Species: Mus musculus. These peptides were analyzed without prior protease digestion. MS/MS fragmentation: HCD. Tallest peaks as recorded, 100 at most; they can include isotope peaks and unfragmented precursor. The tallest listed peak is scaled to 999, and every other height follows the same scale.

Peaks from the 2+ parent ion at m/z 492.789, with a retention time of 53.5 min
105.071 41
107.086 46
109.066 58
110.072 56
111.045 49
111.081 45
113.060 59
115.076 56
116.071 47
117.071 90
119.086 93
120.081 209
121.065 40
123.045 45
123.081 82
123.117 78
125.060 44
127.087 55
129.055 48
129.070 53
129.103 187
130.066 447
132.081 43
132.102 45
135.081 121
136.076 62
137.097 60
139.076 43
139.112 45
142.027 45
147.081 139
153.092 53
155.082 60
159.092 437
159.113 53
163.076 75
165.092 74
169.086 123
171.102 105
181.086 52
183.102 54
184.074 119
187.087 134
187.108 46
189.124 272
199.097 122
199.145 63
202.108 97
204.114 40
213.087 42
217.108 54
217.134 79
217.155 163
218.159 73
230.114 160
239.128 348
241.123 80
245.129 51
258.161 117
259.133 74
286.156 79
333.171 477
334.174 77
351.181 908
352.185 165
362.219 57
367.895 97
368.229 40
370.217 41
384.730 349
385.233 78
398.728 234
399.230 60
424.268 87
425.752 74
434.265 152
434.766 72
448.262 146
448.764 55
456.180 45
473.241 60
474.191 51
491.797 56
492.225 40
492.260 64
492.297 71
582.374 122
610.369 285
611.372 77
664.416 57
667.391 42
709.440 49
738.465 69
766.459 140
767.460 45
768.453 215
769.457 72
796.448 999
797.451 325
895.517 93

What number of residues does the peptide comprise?
It contains 9 residues.

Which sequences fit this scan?
* GPLRSVWVA 0.90

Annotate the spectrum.
127.087,a2
155.082,b2
159.092,Imm-W
189.124,y2
398.728,b7^2
399.230,b7^2+i
424.268,b4
448.262,b8^2
448.764,b8^2+i
582.374,a6
610.369,b6
611.372,b6+i
768.453,a7
769.457,a7+i
796.448,b7
797.451,b7+i
895.517,b8

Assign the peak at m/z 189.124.
The m/z 189.124 peak is y2, meaning the last 2 residues (VA), charge 1+.

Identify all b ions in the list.
b2, b4, b6, b7 and b8.

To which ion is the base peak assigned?
m/z 796.448 is assigned as b7, that is, the first 7 residues (GPLRSVW), charge 1+.

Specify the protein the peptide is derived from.
Serine/arginine-rich splicing factor 3 (Srsf3, P84104), residues 34 to 42.